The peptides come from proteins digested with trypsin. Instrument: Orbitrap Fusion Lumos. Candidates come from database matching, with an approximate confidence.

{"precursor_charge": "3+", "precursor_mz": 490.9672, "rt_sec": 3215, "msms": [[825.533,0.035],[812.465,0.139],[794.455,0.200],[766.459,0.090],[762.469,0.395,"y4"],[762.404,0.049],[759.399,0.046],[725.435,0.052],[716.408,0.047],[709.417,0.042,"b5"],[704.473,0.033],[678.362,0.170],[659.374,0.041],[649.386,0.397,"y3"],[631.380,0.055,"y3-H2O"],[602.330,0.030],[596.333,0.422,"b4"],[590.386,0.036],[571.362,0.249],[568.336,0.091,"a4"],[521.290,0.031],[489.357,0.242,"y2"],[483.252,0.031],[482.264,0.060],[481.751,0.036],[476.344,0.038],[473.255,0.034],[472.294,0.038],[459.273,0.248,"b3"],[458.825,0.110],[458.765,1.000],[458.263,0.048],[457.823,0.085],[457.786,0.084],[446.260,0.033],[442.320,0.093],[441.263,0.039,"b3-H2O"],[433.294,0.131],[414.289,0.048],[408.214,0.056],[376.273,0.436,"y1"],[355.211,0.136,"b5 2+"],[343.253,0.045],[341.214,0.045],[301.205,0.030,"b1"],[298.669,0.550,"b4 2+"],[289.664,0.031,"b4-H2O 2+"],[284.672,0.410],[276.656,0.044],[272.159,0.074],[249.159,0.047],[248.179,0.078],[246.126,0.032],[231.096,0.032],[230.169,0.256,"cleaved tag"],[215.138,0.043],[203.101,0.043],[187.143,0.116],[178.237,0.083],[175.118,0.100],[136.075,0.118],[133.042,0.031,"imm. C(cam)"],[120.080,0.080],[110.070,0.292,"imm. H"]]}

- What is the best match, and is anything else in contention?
  [+229.1629]-AGTHILC[+57.0215]IK[+229.1629]
Match confidence: 99%

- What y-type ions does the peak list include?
  y1, y2, y3 and y4.